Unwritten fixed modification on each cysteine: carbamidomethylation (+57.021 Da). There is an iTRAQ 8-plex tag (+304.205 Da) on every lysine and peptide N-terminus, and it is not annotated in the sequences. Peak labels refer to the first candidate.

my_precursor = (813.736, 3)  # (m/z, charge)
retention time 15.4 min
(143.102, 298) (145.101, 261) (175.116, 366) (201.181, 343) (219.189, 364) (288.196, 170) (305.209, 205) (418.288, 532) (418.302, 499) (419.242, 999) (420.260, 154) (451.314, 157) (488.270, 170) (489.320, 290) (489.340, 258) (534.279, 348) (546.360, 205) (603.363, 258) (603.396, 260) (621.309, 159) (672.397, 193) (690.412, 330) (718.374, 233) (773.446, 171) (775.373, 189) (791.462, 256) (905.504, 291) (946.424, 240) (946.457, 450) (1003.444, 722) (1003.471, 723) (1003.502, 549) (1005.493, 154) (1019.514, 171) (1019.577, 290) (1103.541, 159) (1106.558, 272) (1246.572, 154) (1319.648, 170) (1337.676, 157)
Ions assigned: 175.116 [y1 +R], 419.242 [y3 +ML], 534.279 [y4 +N(deam)], 621.309 [y5 +S], 718.374 [y6 +P], 775.373 [y7 +G], 946.457 [y10 +GGG], 1003.471 [y11 +G], 1246.572 [y14 +GSV], 418.302 [b1 +L], 489.340 [b2 +A], 546.360 [b3 +G], 690.412 [b5 +GS], 791.462 [b6 +T], 905.504 [b8 +GG], 1106.558 [b10 +NS], 1337.676 [b13 +SGS], 672.397 [b5-H2O], 773.446 [b6-H2O], 1319.648 [b13-H2O]
Candidates:
1) LAGGSTGGNSSGSVGGGGGPSN(deam)MLR | 98%
Formula: C90[13C]7H163N32[15N]O38S
Bond coverage: 17 of 24
From protein: MLO-like protein (MLO, A0A444Y7V0)
Protein's organism: Arachis hypogaea
Measured neutral mass: 2438.186 Da
Order taken from the database: G4-S5, N9-S10, G12-S13, M23-L24

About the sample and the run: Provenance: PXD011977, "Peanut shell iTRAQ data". Organism: Arachis hypogaea. Experimental condition: run type: fraction series; material: shell; extract: high-pH reversed-phase peptide fraction; itraq channels: mixed treatment conditions. Enzymatic digestion was performed using trypsin. The instrument in this experiment was TripleTOF 5600.